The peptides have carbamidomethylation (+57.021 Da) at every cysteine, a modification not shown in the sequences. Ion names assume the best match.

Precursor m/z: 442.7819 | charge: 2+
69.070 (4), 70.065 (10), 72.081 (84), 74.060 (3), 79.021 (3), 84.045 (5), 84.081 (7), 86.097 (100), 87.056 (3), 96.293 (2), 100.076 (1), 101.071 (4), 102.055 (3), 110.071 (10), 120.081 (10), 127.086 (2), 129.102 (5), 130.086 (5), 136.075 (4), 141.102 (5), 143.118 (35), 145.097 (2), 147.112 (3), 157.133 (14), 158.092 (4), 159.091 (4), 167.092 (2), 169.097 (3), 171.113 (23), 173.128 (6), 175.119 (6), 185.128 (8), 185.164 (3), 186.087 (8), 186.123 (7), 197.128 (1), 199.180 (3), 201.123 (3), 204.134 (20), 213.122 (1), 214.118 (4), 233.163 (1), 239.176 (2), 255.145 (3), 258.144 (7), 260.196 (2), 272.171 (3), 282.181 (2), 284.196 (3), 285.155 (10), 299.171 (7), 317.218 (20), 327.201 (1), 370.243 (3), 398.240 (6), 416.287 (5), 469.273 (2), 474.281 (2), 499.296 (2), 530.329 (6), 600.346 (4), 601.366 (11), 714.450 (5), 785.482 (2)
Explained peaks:
| m/z | ion |
|---|---|
| 147.112 | y(1) +K |
| 260.196 | y(2) +I |
| 714.450 | y(6) |
| 785.482 | y(7) +A |
| 171.113 | b(2) +VA |
| 285.155 | b(3) +N |
| 398.240 | b(4) +I |
| 129.102 | y(1)-H2O |
| 130.086 | y(1)-NH3 |
| 143.118 | a(2) |
| 370.243 | a(4) |
| 158.092 | internal-AN-CO |
| 186.087 | internal-AN |
| 299.171 | internal-ANI |
| 72.081 | immonium V |
| 84.081 | immonium K-NH3 |
| 86.097 | immonium L/I |
| 87.056 | immonium N |
ID: VANINLIK 99%
Mods: none | Bond coverage: 6 of 7 | Residues the ladder does not order: N5-L6

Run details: The sample material stems from Escherichia coli. Protease: trypsin. The mass spectrometer used was Q Exactive, with HCD as the fragmentation method.